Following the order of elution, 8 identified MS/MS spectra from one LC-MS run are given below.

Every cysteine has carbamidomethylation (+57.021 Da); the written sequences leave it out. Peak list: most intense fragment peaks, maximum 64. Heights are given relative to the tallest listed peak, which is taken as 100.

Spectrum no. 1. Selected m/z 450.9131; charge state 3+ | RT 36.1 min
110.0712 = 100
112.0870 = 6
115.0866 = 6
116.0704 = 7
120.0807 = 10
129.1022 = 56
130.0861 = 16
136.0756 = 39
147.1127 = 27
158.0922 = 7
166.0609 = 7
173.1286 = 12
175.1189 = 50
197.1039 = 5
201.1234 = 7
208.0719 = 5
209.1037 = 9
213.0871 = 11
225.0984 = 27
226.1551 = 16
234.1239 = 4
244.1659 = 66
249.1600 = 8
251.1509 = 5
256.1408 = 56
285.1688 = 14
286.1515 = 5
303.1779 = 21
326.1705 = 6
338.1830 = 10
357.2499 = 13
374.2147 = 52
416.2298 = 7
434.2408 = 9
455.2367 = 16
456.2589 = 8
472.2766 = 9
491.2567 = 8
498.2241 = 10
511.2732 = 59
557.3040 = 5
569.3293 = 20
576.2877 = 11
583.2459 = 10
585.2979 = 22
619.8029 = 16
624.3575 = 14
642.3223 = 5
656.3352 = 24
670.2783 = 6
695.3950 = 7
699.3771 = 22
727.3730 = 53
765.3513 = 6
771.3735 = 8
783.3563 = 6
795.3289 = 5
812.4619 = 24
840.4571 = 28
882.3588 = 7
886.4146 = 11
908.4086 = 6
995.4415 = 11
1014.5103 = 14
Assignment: RAVEEAAIHAGAR - 0.99
Annotated peaks: 110.0712 (Imm-H), 511.2732 (y5), 256.1408 (y5^2+), 727.3730 (b7), 374.2147 (y4), 175.1189 (y1), 840.4571 (b8), 656.3352 (b6), 812.4619 (a8), 585.2979 (b5), 699.3771 (a7), 303.1779 (y3), 624.3575 (y6), 285.1688 (y3-18), 209.1037 (internal HA), 456.2589 (b4), 158.0922 (y1-17), 695.3950 (y7), 112.0870 (Imm-R-17), 557.3040 (a5), 286.1515 (y3-17), 251.1509 (internal IH)

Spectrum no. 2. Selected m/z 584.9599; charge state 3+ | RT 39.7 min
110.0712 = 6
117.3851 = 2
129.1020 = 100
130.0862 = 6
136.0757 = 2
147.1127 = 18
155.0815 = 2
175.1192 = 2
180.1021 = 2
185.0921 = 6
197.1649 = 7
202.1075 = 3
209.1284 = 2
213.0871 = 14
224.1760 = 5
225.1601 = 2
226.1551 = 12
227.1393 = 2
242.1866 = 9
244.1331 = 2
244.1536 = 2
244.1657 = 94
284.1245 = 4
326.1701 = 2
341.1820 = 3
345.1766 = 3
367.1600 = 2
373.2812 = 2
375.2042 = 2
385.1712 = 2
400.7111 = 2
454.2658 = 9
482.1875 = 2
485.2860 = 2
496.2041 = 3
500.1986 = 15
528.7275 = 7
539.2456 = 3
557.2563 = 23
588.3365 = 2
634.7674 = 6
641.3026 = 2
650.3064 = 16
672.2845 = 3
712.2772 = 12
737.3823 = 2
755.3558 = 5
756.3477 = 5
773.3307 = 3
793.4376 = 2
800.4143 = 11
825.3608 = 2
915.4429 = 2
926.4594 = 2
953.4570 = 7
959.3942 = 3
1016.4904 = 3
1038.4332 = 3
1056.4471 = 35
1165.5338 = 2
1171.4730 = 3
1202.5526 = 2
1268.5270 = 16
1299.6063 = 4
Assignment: KLPDPGETDPDKTDPK - 0.99
Annotated peaks: 129.1020 (y1-18), 244.1657 (y2), 557.2563 (internal PDKTD), 147.1127 (y1), 650.3064 (y12^2+), 500.1986 (internal PGETD), 226.1551 (y2-18), 800.4143 (y7), 242.1866 (b2), 454.2658 (b4), 953.4570 (b9), 130.0862 (y1-17), 224.1760 (b2-18), 756.3477 (y14^2+), 755.3558 (b14^2+), 284.1245 (internal PGE), 1299.6063 (y12), 341.1820 (y3-18), 1016.4904 (y9), 345.1766 (internal DKT), 496.2041 (internal PDPGE), 326.1701 (internal LPD), 588.3365 (y5), 225.1601 (b2-17), 180.1021 (y3^2+), 915.4429 (y8), 367.1600 (internal PDPG), 1165.5338 (b11), 1202.5526 (y11), 737.3823 (b7), 400.7111 (y7^2+), 227.1393 (y2-17), 641.3026 (y12-18^2+), 385.1712 (internal PGET)

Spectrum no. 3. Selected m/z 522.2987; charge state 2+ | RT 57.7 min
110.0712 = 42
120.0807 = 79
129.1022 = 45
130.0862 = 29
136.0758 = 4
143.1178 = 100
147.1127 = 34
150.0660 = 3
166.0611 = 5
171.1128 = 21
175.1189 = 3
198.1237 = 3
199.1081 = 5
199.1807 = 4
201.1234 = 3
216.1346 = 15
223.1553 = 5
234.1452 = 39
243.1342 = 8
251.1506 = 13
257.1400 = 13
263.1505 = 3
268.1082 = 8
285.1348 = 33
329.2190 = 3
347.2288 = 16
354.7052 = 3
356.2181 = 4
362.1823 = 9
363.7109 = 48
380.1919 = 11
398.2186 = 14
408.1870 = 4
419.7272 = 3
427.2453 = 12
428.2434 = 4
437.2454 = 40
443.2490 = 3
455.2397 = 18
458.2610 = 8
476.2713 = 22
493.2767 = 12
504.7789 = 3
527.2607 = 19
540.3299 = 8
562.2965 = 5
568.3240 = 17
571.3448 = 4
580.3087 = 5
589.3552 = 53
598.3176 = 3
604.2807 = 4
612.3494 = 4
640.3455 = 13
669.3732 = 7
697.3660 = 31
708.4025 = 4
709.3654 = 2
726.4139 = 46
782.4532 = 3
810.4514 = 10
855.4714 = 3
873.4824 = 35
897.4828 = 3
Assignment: GIFHLELSK - 0.99
Annotated peaks: 143.1178 (a2), 120.0807 (Imm-F), 589.3552 (y5), 363.7109 (y6^2+), 726.4139 (y6), 129.1022 (y1-18), 110.0712 (Imm-H), 437.2454 (y7^2+), 234.1452 (y2), 873.4824 (y7), 147.1127 (y1), 285.1348 (internal FH), 697.3660 (b6), 130.0862 (y1-17), 476.2713 (y4), 171.1128 (b2), 527.2607 (internal FHLE), 455.2397 (b4), 568.3240 (b5), 347.2288 (y3), 216.1346 (y2-18), 398.2186 (internal IFH), 251.1506 (internal HL), 257.1400 (internal FH-28), 493.2767 (internal HLEL), 427.2453 (a4), 380.1919 (internal HLE), 810.4514 (b7), 362.1823 (internal HLE-18), 243.1342 (internal LE), 540.3299 (a5), 458.2610 (y4-18), 669.3732 (a6), 223.1553 (internal HL-28), 708.4025 (y6-18), 428.2434 (y7-18^2+), 571.3448 (y5-18), 356.2181 (internal LEL), 354.7052 (y6-18^2+), 201.1234 (internal LS), 897.4828 (b8), 782.4532 (a7), 329.2190 (y3-18), 855.4714 (y7-18), 443.2490 (internal LELS)

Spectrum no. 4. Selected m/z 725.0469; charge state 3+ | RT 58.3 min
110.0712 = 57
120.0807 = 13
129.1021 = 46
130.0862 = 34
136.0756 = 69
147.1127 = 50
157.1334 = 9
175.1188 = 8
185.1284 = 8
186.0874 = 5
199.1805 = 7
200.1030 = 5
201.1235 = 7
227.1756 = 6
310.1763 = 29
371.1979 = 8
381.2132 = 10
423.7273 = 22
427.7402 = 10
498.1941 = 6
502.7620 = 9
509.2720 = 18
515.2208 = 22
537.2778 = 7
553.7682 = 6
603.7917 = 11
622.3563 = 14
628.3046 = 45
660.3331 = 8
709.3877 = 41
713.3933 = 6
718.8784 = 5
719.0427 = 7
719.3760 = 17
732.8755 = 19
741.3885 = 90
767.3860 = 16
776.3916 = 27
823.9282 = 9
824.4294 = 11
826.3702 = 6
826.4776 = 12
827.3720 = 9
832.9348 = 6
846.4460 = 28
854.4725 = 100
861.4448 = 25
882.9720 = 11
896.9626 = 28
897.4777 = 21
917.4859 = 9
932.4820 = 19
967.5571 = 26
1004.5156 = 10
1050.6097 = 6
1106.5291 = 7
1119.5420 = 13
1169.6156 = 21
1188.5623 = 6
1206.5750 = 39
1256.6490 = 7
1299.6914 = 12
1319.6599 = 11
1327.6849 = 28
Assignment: NREDILLISDSAHSIGAAYK - 0.99
Annotated peaks: 854.4725 (b7), 741.3885 (b6), 136.0756 (Imm-Y), 110.0712 (Imm-H), 147.1127 (y1), 129.1021 (y1-18), 628.3046 (b5), 709.3877 (y7), 1206.5750 (y12), 130.0862 (y1-17), 310.1763 (y2), 896.9626 (b17^2+), 1327.6849 (b12), 846.4460 (y8), 776.3916 (b14^2+), 967.5571 (b8), 861.4448 (b16^2+), 515.2208 (b4), 423.7273 (y8^2+), 1169.6156 (b10), 932.4820 (b18^2+), 732.8755 (b13^2+), 509.2720 (y5), 719.3760 (prec-17^3+), 767.3860 (b14-18^2+), 622.3563 (y6), 1119.5420 (y11), 1299.6914 (a12), 826.4776 (a7), 603.7917 (y12^2+), 824.4294 (b15-18^2+ M+1), 1319.6599 (y13), 1004.5156 (y10), 427.7402 (b7^2+), 381.2132 (y3), 502.7620 (y10^2+), 917.4859 (y9), 823.9282 (b15-18^2+), 371.1979 (b6^2+), 660.3331 (y13^2+), 719.0427 (prec-18^3+), 1256.6490 (b11), 201.1235 (internal IS), 199.1805 (internal IL-28), 498.1941 (b4-17), 227.1756 (internal IL), 832.9348 (b15^2+), 713.3933 (a6), 1188.5623 (y12-18), 200.1030 (internal GAA)

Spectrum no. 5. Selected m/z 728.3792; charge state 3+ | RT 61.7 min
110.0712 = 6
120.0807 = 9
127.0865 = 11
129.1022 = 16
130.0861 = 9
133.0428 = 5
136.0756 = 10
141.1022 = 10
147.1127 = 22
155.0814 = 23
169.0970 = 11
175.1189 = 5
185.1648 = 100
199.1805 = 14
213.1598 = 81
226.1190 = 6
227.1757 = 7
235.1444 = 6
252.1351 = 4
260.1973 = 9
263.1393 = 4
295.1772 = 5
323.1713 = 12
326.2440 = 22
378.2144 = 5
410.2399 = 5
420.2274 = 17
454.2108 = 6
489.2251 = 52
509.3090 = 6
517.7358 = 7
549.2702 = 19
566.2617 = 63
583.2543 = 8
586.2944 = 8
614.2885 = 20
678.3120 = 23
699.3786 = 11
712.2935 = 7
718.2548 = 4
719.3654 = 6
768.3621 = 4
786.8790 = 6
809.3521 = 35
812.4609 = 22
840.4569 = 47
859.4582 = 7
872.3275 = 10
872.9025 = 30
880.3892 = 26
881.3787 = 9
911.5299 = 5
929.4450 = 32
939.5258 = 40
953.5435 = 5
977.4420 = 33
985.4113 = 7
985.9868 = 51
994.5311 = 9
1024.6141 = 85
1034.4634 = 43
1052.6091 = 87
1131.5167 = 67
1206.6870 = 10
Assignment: VIIIGDRDGIPGPAMEECIK - 0.99
Annotated peaks: 185.1648 (a2), 1052.6091 (b10), 1024.6141 (a10), 213.1598 (b2), 1131.5167 (y10), 566.2617 (y10^2+), 489.2251 (y8^2+), 985.9868 (y18^2+), 1034.4634 (y9), 939.5258 (b9), 809.3521 (y6), 977.4420 (y8), 929.4450 (y17^2+), 872.9025 (y16^2+), 880.3892 (y7), 678.3120 (y5), 155.0814 (internal PG), 326.2440 (b3), 147.1127 (y1), 614.2885 (y11-17^2+), 549.2702 (y4), 420.2274 (y3), 129.1022 (y1-18), 199.1805 (internal II-28), 323.1713 (internal PGPA), 169.0970 (internal PA), 127.0865 (internal PG-28), 1206.6870 (b12), 141.1022 (internal PA-28), 130.0861 (y1-17), 260.1973 (y2), 583.2543 (internal PGPAME), 517.7358 (y9^2+), 227.1757 (internal II), 786.8790 (y14^2+), 454.2108 (internal PGPAM), 226.1190 (internal GPA), 911.5299 (a9), 133.0428 (Imm-C(cam)), 252.1351 (internal PGP), 718.2548 (internal PAMEEC)

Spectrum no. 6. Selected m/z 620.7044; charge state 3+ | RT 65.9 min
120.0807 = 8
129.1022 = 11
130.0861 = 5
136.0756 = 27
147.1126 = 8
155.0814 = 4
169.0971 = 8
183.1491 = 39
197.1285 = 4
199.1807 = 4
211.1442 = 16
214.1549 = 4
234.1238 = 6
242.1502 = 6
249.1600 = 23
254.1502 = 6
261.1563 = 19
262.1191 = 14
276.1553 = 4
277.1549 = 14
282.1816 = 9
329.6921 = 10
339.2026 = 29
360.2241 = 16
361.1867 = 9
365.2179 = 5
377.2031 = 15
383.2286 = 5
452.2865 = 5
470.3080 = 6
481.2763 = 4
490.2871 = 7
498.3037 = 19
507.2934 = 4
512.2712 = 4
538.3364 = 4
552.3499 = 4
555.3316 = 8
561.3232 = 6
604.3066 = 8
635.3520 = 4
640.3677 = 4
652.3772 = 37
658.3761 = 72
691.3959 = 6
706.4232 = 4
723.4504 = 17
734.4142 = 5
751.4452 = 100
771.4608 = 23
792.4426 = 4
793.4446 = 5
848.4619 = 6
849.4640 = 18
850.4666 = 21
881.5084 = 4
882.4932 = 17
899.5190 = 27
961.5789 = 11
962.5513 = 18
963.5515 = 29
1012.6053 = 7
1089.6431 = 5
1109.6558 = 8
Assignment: KGVNVPGVPIQLPAITEK - 0.99
Annotated peaks: 751.4452 (b8), 658.3761 (y6), 183.1491 (internal PI-28), 652.3772 (b7), 339.2026 (internal PIQ), 899.5190 (y8), 771.4608 (y7), 498.3037 (b5), 882.4932 (y8-17), 723.4504 (a8), 211.1442 (internal PI), 377.2031 (y3), 961.5789 (b10), 129.1022 (y1-18), 329.6921 (y6^2+), 282.1816 (internal LPA), 147.1126 (y1), 169.0971 (b2-17), 555.3316 (y10^2+), 1109.6558 (y10), 1012.6053 (y9), 490.2871 (y4), 470.3080 (a5), 561.3232 (y5), 254.1502 (internal VPG), 242.1502 (internal IQ), 452.2865 (internal PIQL), 734.4142 (b8-17), 130.0861 (y1-17), 1089.6431 (b11), 383.2286 (internal PAIT), 512.2712 (internal PAITE), 481.2763 (b5-17), 881.5084 (y8-18), 214.1549 (internal IQ-28), 197.1285 (internal VP), 155.0814 (internal PG), 635.3520 (b7-17), 640.3677 (y6-18), 276.1553 (y2)

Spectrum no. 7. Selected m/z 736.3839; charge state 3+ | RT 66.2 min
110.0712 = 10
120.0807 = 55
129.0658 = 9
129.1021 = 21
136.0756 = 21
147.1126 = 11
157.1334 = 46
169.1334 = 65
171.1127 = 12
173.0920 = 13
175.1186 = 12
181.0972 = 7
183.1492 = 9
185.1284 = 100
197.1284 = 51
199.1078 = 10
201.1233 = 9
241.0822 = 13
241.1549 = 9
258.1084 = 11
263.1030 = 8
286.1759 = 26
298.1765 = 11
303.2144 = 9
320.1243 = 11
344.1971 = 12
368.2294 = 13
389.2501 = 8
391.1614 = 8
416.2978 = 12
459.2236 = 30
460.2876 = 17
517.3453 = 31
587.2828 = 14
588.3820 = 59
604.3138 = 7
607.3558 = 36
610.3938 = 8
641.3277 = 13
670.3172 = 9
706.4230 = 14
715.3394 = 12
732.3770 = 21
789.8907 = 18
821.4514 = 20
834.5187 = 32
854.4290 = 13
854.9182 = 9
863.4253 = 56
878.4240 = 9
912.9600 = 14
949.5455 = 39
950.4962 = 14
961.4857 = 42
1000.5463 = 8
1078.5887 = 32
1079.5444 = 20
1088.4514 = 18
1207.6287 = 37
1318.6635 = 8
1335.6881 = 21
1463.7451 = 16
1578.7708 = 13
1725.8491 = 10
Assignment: LATPVFDGAQEEDVFATLRK - 0.99
Annotated peaks: 185.1284 (b2), 169.1334 (internal PV-28), 588.3820 (y5), 863.4253 (y15^2+), 120.0807 (Imm-F), 197.1284 (internal PV), 157.1334 (a2), 961.4857 (y17^2+), 949.5455 (y8), 1207.6287 (y10), 1078.5887 (y9), 834.5187 (y7), 517.3453 (y4), 459.2236 (internal PVFD), 286.1759 (b3), 129.1021 (y1-18), 1335.6881 (y11), 732.3770 (y13^2+), 789.8907 (y14^2+), 1463.7451 (y13), 912.9600 (y16^2+), 587.2828 (internal PVFDGA), 173.0920 (internal AT), 368.2294 (y6^2+), 1578.7708 (y14), 641.3277 (y17^3+), 171.1127 (internal TP-28), 344.1971 (internal PVF), 416.2978 (y3), 320.1243 (internal FDG), 147.1126 (y1), 258.1084 (internal QE), 298.1765 (internal TPV), 1725.8491 (y15), 199.1078 (internal TP), 854.9182 (y15-17^2+), 129.0658 (internal GA), 303.2144 (y2), 1318.6635 (y11-17), 391.1614 (internal FDGA), 263.1030 (internal FD), 604.3138 (y10^2+), 181.0972 (internal TP-18)

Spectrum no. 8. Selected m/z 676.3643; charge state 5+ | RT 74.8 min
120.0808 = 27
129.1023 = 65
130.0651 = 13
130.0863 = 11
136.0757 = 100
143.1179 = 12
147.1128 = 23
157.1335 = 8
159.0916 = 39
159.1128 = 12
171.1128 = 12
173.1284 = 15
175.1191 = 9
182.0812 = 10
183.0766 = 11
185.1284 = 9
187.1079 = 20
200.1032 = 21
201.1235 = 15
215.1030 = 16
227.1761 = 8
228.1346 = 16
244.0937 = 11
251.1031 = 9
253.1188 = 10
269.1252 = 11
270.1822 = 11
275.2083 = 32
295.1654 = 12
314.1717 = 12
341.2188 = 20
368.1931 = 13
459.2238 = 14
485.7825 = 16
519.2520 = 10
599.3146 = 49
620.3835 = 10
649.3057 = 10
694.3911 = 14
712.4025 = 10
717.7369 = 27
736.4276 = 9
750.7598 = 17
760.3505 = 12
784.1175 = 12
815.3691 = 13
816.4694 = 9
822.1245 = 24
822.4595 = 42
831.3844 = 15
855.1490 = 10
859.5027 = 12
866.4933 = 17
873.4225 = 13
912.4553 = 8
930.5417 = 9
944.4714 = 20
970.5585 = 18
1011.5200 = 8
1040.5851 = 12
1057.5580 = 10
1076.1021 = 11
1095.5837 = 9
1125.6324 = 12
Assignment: AQSVWNEVDVVAGYKTYIDLIRPWLADKK - 0.90
Annotated peaks: 136.0757 (Imm-Y), 129.1023 (y1-18), 822.4595 (y21^3+ M+1), 159.0916 (Imm-W), 275.2083 (y2), 717.7369 (y18^3+), 822.1245 (y21^3+), 147.1128 (y1), 200.1032 (b2), 187.1079 (y3-17^2+), 750.7598 (y19^3+), 866.4933 (y14^2+), 215.1030 (internal VD), 228.1346 (internal VAG), 368.1931 (b4-18), 815.3691 (b7), 314.1717 (internal VDV), 171.1128 (internal VA), 143.1179 (internal VA-28), 1040.5851 (y17^2+), 1125.6324 (y19^2+), 270.1822 (internal VVA), 1076.1021 (y18^2+), 130.0863 (y1-17), 269.1252 (b3-18), 244.0937 (internal NE), 183.0766 (b2-17), 855.1490 (y22^3+), 620.3835 (y10^2+), 185.1284 (internal LA), 930.5417 (y15^2+), 157.1335 (internal LA-28), 227.1761 (internal LI)

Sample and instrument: Protease for the digest: trypsin. Acquired on Orbitrap Exploris 480 with HCD.